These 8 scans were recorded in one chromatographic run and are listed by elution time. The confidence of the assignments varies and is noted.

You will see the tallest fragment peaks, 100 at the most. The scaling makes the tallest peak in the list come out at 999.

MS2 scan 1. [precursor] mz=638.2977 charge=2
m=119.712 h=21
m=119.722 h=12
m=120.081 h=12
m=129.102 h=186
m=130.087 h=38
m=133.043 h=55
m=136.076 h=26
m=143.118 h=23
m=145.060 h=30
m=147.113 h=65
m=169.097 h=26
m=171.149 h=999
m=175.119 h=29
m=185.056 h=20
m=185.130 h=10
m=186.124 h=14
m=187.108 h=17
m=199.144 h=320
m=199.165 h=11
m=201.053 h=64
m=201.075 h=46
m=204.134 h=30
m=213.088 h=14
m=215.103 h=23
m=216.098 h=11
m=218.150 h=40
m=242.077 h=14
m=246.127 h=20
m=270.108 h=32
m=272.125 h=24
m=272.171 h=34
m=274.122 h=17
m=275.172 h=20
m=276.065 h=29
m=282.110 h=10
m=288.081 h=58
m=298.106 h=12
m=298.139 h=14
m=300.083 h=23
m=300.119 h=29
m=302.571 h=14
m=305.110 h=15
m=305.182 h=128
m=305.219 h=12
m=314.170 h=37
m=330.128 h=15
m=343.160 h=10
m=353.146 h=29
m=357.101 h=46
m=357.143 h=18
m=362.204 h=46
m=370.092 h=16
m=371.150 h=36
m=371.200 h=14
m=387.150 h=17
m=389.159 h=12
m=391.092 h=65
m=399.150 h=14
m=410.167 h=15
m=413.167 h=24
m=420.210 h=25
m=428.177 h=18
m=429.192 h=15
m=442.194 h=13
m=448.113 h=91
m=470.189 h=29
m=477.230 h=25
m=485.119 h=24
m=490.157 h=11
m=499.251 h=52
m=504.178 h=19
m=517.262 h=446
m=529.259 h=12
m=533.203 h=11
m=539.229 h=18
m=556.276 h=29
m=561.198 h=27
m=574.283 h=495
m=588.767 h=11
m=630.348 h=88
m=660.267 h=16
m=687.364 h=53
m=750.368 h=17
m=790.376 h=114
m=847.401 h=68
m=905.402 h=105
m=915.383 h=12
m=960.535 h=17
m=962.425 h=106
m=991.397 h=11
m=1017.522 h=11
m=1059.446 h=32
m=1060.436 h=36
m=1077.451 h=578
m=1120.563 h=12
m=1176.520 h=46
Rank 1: VVDD[+57.0215]C[+57.0215]LPDSAK (prob. 35%); alternatively VVDDC[+57.0215]LPD[+57.0215]SAK (prob. 30%); alternatively VVD[+57.0215]DC[+57.0215]LPDSAK (prob. 10%)
The doubt is over which residue is modified.
Assigned peaks (top candidate): {"a2": 171.15, "y9": 1077.45, "y5": 517.26, "b2": 199.14, "y1-H2O": 129.10, "y3": 305.18, "y7": 790.38, "y8": 962.43, "internal-DD[+57.0215]C[+57.0215]": 448.11, "y6": 630.35, "y1": 147.11, "internal-DD[+57.0215]": 288.08, "immonium C(cam)": 133.04, "y5-H2O": 499.25, "y10": 1176.52, "y2": 218.15, "y1-NH3": 130.09, "b3": 314.17, "y9-H2O": 1059.45, "internal-PDS": 300.12, "internal-DD[+57.0215]C[+57.0215]L": 561.20, "y4": 420.21, "internal-VD": 215.10, "internal-C[+57.0215]L-CO": 246.13, "y9++": 539.23, "internal-C[+57.0215]L": 274.12, "internal-VDD[+57.0215]": 387.15, "internal-VD-CO": 187.11, "internal-PD": 213.09, "y10++": 588.77, "internal-PDS-H2O": 282.11}

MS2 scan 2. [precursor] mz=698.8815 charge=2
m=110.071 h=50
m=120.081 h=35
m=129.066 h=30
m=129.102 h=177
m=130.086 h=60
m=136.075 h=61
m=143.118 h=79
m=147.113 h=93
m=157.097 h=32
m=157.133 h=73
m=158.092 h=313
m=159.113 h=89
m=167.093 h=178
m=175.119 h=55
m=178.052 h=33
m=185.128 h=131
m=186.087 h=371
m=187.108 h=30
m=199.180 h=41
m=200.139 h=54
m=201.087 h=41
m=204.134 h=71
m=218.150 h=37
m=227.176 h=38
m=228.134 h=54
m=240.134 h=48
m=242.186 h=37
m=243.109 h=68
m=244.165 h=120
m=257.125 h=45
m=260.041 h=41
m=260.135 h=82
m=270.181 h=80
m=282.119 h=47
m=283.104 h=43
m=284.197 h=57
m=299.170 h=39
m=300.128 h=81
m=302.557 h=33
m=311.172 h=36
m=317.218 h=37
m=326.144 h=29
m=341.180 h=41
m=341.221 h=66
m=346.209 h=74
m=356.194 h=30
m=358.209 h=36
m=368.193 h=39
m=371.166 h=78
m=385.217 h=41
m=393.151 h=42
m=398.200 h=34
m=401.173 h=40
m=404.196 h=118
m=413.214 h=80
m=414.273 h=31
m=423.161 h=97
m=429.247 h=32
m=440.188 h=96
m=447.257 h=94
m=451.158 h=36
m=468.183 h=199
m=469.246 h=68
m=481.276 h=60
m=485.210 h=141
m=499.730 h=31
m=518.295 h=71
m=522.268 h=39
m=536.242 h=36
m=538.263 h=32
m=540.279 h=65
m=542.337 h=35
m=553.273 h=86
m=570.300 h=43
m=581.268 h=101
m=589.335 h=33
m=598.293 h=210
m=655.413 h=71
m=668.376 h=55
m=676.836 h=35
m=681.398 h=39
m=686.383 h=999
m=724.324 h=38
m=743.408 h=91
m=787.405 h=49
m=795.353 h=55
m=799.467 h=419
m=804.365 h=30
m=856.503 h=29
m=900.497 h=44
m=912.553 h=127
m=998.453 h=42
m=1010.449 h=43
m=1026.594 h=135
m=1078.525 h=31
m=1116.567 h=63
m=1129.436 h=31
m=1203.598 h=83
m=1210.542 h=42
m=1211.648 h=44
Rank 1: [+57.0215]-GAGQNIIPAATGAAK (prob. 70%)
Assigned peaks: {"y8": 686.38, "y9": 799.47, "b2": 186.09, "a2": 158.09, "b6": 598.29, "b5-NH3": 468.18, "y1-H2O": 129.10, "b5": 485.21, "y11": 1026.59, "y10": 912.55, "b6-NH3": 581.27, "y5": 447.26, "y1": 147.11, "internal-GQN": 300.13, "internal-GQNI": 413.21, "b4": 371.17, "y4": 346.21, "y6": 518.30, "b3": 243.11, "internal-NII": 341.22, "y1-NH3": 130.09, "y8-H2O": 668.38, "internal-NI": 228.13, "y2-H2O": 200.14, "internal-PAA": 240.13, "internal-AGQ": 257.13, "a6": 570.30, "internal-II-CO": 199.18, "internal-PAAT": 341.18, "internal-II": 227.18, "y2": 218.15, "internal-PAATG": 398.20, "y7": 589.34, "y5-H2O": 429.25, "internal-QNI": 356.19, "internal-AG": 129.07}

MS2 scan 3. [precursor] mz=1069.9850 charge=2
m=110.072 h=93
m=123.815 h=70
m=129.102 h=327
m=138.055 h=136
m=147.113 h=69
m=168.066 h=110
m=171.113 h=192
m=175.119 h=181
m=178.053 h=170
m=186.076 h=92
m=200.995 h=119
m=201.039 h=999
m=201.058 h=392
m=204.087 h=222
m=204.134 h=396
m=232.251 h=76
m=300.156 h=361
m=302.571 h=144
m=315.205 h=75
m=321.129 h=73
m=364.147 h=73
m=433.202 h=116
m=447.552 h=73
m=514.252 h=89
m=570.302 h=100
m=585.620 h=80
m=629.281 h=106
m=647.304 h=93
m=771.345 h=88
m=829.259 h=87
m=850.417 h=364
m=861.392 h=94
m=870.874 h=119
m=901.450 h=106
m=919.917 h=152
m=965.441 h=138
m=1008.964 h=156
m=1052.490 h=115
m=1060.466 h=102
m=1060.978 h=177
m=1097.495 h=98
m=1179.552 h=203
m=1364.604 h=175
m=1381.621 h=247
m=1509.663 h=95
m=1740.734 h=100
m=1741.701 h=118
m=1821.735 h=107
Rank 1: LGEVDDQSDTLDNRFNDGK at M+1 (prob. 95%)
Mods: none; Bond coverage: 10 of 18; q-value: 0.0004
Assigned peaks: {"y2": 204.13, "y7": 850.42, "b3": 300.16, "y1-H2O": 129.10, "y12": 1381.62, "b2": 171.11, "precursor-NH3++": 1060.98, "y12-NH3": 1364.60, "y16++": 919.92, "y8": 965.44, "y4": 433.20, "b6": 629.28, "precursor-H2O++": 1060.47, "b5": 514.25, "b14-NH3++": 771.35, "y1": 147.11}

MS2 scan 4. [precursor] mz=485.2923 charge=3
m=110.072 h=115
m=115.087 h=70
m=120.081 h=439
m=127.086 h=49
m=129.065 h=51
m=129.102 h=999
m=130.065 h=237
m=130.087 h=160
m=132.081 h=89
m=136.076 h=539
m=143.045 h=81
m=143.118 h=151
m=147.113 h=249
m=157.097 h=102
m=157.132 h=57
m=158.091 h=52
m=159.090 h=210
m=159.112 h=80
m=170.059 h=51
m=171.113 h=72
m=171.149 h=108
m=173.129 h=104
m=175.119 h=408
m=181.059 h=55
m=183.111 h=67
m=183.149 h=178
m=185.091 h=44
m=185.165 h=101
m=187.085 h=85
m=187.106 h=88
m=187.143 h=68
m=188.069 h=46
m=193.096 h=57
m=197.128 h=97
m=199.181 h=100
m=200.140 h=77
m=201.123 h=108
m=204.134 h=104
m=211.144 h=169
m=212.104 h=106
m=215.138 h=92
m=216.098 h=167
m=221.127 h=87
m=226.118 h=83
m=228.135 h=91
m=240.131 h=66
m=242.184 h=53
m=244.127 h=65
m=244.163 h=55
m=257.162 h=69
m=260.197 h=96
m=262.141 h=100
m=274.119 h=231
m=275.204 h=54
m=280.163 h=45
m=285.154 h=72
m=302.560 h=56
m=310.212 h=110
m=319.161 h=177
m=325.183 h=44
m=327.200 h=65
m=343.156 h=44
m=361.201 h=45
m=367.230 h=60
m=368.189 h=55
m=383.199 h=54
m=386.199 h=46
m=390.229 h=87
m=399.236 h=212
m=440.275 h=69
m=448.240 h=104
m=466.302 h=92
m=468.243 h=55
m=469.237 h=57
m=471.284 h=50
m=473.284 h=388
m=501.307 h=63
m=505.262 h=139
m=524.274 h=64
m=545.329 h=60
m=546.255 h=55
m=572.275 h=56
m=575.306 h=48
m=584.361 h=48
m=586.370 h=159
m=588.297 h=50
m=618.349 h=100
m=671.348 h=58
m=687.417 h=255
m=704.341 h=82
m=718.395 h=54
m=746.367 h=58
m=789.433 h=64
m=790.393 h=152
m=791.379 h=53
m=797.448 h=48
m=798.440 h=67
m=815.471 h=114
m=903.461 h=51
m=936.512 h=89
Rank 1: IKPLVLDGLSVD[+57.0215]K (prob. 20%); alternatively IKPLVLD[+57.0215]GLSVDK (prob. 15%)
The doubt is over which residue is modified.
Assigned peaks (top candidate): {"y1-H2O": 129.10, "y1": 147.11, "y2": 319.16, "y1-NH3": 130.09, "y7": 790.39, "y4": 505.26, "y5": 618.35, "b9-H2O++": 466.30, "y4-H2O++": 244.13, "b2": 242.18}

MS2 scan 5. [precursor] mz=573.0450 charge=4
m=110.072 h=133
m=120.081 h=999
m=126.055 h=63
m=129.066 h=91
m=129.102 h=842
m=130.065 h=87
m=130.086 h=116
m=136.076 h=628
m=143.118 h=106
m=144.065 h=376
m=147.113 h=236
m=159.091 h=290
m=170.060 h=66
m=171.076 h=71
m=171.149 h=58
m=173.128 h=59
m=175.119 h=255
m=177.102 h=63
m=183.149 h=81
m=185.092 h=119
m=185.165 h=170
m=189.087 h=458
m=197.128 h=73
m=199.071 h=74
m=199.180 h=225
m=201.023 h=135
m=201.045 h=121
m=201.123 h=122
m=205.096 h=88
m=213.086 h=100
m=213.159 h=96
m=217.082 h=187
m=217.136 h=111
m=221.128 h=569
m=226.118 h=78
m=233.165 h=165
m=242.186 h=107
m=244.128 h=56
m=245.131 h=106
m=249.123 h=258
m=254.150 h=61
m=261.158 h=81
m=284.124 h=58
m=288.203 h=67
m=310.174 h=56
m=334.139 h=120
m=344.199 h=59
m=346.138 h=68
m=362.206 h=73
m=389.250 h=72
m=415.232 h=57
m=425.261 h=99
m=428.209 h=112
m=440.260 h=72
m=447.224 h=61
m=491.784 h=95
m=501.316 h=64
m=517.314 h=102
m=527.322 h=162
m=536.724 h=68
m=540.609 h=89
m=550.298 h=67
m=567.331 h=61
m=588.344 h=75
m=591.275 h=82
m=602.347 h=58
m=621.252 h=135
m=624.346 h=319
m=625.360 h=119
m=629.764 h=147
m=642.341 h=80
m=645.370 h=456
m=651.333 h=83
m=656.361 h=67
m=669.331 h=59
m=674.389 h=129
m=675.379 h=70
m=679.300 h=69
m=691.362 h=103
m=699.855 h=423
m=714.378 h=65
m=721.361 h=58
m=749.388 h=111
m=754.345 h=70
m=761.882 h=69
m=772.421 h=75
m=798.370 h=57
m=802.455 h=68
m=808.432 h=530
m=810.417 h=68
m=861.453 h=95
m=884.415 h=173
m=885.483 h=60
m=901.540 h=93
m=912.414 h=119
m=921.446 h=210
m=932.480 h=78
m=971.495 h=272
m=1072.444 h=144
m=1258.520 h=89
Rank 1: DTFGELKVPSDKYYGAQTLR at M+1 (prob. 99%)
Mods: none; Bond coverage: 14 of 19; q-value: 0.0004
Assigned peaks: {"immonium F": 120.08, "immonium Y": 136.08, "y7": 808.43, "a2": 189.09, "y6": 645.37, "y12++": 699.86, "y8": 971.50, "y1": 175.12, "b2": 217.08, "internal-FGE": 334.14, "y13++": 749.39, "y18+++": 691.36, "y4": 517.31, "y11++": 651.33, "internal-PSDKY": 591.28, "y17+++": 642.34, "y5": 588.34, "b2-H2O": 199.07, "y3": 389.25, "internal-PSDKYY": 754.35, "b3-H2O": 346.14, "y9++": 550.30, "y2": 288.20, "internal-FGEL": 447.22}

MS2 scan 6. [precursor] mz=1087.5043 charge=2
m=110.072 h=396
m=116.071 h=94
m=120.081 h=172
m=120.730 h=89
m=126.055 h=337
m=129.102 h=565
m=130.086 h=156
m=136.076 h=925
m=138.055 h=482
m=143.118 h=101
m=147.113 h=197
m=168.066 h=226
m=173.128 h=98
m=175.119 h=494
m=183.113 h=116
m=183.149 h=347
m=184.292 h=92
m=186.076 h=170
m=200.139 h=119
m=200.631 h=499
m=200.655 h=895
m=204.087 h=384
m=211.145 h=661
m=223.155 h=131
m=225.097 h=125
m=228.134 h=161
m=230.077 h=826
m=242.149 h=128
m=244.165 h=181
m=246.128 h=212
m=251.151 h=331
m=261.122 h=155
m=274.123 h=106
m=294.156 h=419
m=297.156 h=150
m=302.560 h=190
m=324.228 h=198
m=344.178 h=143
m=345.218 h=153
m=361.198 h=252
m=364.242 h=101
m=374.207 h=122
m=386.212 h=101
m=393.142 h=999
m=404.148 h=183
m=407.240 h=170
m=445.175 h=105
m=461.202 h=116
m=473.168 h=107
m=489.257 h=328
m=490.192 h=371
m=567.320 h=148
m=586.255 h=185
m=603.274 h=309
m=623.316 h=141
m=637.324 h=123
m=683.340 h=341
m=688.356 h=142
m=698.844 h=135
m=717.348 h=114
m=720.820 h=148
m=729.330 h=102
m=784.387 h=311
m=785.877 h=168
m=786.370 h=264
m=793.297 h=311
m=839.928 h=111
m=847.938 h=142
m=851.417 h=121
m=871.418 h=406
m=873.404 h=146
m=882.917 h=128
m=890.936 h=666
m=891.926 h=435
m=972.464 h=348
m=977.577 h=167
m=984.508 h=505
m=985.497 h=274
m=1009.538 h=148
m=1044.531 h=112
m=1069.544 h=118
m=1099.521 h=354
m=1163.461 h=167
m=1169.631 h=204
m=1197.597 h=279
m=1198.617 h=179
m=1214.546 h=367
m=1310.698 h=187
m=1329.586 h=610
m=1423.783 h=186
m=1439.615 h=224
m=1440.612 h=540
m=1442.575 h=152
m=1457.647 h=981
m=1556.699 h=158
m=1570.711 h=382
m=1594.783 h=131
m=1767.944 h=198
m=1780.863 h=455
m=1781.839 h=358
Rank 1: NDYPLIQDDDLSTGHQWR at M+1 (prob. 99%)
Mods: none; Bond coverage: 15 of 17; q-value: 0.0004
Assigned peaks: {"b3": 393.14, "y12": 1457.65, "immonium Y": 136.08, "b2": 230.08, "y15++": 890.94, "internal-PL": 211.15, "y11": 1329.59, "y12-NH3": 1440.61, "y8": 984.51, "y1": 175.12, "y15": 1780.86, "y7": 871.42, "immonium H": 110.07, "y13": 1570.71, "b4": 490.19, "y10": 1214.55, "y9": 1099.52, "y16++": 972.46, "internal-PL-CO": 183.15, "y5": 683.34, "y3": 489.26, "y6": 784.39, "b5": 603.27, "y2": 361.20, "y12-H2O": 1439.62, "internal-PLI": 324.23, "b5-NH3": 586.26, "y13++": 785.88, "internal-YP": 261.12, "y12-NH3++": 720.82, "y2-NH3": 344.18, "internal-IQ": 242.15, "internal-YPL": 374.21, "b4-NH3": 473.17, "y12++": 729.33}

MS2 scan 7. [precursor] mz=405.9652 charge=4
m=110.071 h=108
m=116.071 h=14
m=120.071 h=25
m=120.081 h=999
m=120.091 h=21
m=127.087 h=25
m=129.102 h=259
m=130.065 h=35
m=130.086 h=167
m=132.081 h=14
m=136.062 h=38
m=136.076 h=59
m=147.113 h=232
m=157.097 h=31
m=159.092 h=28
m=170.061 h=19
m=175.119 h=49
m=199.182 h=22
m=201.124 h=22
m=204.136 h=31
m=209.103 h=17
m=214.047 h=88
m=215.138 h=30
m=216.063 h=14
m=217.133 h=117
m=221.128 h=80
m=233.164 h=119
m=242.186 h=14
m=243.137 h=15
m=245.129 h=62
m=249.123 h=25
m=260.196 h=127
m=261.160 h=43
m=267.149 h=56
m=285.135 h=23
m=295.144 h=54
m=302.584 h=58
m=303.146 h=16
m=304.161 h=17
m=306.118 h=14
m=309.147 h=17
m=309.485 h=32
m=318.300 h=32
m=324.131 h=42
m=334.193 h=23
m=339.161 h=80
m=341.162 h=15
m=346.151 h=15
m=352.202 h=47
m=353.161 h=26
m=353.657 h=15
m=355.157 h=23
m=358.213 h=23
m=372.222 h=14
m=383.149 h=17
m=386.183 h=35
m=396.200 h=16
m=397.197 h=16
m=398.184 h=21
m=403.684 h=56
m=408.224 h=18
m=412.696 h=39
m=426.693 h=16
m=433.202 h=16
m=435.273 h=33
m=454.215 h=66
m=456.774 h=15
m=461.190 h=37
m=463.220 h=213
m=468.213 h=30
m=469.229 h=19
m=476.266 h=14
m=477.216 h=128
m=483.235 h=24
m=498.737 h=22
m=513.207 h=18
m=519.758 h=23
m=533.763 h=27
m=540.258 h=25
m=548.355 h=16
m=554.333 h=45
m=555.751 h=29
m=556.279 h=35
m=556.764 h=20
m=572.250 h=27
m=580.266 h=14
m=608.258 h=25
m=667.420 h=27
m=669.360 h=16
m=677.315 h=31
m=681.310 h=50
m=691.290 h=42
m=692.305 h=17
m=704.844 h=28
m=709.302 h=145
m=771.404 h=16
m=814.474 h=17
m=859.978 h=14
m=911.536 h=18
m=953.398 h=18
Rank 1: TFHADHPFIFFIK at M+1 (prob. 99%)
Mods: none; Bond coverage: 10 of 12; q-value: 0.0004
Assigned peaks: {"immonium F": 120.08, "y1-H2O": 129.10, "y1": 147.11, "y1-NH3": 130.09, "b6": 709.30, "b8++": 477.22, "y2": 260.20, "internal-FI-CO": 233.16, "internal-PF-CO": 217.13, "immonium H": 110.07, "a2": 221.13, "b11+++": 454.22, "internal-PF": 245.13, "b7++": 403.68, "internal-FF-CO": 267.15, "internal-FF": 295.14, "a6": 681.31, "y4": 554.33, "internal-FI": 261.16, "internal-HAD": 324.13, "b6-H2O": 691.29, "internal-HADH": 461.19, "b3": 386.18, "y3++": 204.14, "b8-H2O++": 468.21, "b9++": 533.76, "y5": 667.42, "b5": 572.25, "b2": 249.12, "b6++": 355.16, "internal-FH": 285.14, "internal-PFI": 358.21, "y7": 911.54, "internal-HA": 209.10, "y6": 814.47, "b6-H2O++": 346.15, "y2-H2O": 242.19}

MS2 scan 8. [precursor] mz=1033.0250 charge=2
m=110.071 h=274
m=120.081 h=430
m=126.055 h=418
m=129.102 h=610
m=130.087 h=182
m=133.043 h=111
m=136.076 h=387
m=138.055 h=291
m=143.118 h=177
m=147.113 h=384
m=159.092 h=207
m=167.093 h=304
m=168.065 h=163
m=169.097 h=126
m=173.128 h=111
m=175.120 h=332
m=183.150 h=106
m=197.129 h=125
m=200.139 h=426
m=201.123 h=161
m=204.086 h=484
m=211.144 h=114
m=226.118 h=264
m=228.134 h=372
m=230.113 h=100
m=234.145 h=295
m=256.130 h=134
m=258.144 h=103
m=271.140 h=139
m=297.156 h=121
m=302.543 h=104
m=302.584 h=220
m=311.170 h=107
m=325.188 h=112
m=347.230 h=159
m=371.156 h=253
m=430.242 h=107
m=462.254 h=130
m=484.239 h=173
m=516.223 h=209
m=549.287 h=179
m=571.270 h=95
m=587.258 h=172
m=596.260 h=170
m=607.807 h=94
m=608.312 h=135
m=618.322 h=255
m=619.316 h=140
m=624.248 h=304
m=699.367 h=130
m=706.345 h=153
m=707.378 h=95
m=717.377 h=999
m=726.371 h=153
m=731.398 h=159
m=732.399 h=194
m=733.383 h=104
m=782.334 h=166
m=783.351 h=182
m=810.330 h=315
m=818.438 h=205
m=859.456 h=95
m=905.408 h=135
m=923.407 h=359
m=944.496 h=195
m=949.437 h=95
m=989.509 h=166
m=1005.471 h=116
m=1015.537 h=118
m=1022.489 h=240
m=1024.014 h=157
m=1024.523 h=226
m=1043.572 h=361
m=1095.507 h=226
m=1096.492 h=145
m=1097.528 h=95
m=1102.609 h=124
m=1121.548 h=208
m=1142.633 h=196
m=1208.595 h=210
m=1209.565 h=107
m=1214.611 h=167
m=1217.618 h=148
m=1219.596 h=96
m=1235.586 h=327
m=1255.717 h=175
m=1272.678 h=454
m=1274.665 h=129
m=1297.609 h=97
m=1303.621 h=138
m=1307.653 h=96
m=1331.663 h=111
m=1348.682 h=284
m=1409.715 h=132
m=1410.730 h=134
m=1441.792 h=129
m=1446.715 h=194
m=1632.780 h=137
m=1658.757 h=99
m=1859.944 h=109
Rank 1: EWNH[+57.0215]WLVVNIPASDLSK (prob. 65%)
Assigned peaks: {"y7": 717.38, "y1-H2O": 129.10, "y1": 147.11, "y10": 1043.57, "b6": 923.41, "b9": 1235.59, "b5": 810.33, "b4": 624.25, "y2": 234.15, "b10": 1348.68, "immonium H": 110.07, "internal-PASD": 371.16, "b7": 1022.49, "precursor-NH3++": 1024.52, "b8": 1121.55, "immonium W": 159.09, "y14++": 818.44, "y11": 1142.63, "y9": 944.50, "y1-NH3": 130.09, "y5": 549.29, "y12": 1255.72, "internal-PASDL": 484.24, "a4": 596.26, "a5": 782.33, "y3": 347.23, "precursor-H2O++": 1024.01, "b6-H2O": 905.41, "internal-PAS": 256.13, "y7-H2O": 699.37, "y4": 462.25, "y13": 1441.79, "b7-NH3": 1005.47, "internal-NIP": 325.19, "b10-NH3": 1331.66, "internal-PASDLS": 571.27}

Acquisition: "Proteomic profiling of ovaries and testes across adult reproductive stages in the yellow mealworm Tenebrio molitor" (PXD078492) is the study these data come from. The sample under study is from Tenebrio molitor. Conditions of this sample: material: ovary; time: 1 days post-eclosion. The peptides result from digestion with trypsin. How were the spectra acquired? On Q Exactive HF, using HCD.